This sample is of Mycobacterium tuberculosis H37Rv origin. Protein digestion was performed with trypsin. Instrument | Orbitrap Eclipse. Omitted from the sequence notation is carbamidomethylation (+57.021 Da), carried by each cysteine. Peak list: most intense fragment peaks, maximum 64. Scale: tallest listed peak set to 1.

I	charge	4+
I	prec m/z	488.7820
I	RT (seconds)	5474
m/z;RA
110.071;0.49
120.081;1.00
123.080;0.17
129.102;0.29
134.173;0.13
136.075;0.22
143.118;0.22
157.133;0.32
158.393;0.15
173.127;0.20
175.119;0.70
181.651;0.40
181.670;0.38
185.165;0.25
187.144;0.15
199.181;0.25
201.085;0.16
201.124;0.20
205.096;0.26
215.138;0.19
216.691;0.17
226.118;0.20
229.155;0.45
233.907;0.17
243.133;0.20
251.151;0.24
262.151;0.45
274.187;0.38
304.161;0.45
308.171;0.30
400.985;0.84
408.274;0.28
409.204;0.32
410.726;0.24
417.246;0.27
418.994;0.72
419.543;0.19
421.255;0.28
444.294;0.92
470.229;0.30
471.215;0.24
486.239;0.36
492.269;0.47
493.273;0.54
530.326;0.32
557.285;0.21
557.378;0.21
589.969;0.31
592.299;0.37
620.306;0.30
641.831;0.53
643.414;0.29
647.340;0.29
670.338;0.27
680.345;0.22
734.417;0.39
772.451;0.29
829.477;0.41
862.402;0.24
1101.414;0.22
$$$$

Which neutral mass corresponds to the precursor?
Take the m/z, subtract 1.00728, multiply what remains by 4, and you get 1951.099 Da.

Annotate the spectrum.
110.071 = imm. H, 175.119 = y1, 251.151 = b2, 274.187 = y2, 308.171 = b3, 421.255 = b4, 444.294 = y4, 557.378 = y5, 592.299 = b11++, 641.831 = b12++, 647.340 = b6

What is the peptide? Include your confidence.
LHGLPEAEQHAVLLGLVR
Confidence: 0.99

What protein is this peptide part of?
Mycoketide-CoA synthase (pks12, I6XD69), residues 1953 to 1970.

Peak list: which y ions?
y1, y2, y4 and y5.

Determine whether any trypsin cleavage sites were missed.
The peptide contains none.

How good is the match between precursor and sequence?
Calc. m/z 488.7824, error -0.7 ppm.